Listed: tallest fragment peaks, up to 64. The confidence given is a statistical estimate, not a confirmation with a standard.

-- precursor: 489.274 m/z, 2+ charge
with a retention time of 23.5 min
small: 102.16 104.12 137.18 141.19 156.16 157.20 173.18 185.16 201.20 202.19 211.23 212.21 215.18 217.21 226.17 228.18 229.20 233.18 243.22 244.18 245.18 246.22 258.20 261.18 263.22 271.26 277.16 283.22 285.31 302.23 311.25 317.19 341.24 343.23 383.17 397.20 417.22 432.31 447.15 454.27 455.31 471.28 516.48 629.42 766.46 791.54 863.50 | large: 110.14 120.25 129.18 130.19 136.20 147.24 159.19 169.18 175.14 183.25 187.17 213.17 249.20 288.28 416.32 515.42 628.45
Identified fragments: y1 (175.14), y2 (288.28), y3 (416.32), y4 (515.42), y4^2 (258.20), y5 (628.45), y6 (791.54), b2 (187.17), y2-NH3 (271.26), b2-H2O (169.18), a1 (102.16), a2 (159.19), immonium Y (136.20), y4 13C (516.48), y5 13C (629.42)
Assignment: EGYIVQLR
Match confidence: secure
Modifications: none
Molecular formula: C44H72N12O13
Theoretical neutral mass: 976.5342 Da
Matched intensity: 36%
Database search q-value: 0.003
Source protein: GPI transamidase component PIG-T (LOC410132, A0A7M7R6V0)
Measured neutral mass: 976.533 Da

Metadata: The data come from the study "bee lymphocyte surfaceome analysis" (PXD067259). The analysed material came from Apis mellifera. Sample conditions: material: hemocytes; extract: cell-surface tryptic shaving peptides. Protein digestion was performed with trypsin. Instrument = Orbitrap Exploris 240; fragmentation = HCD. MS2 resolution: low (0.5 m/z tolerance).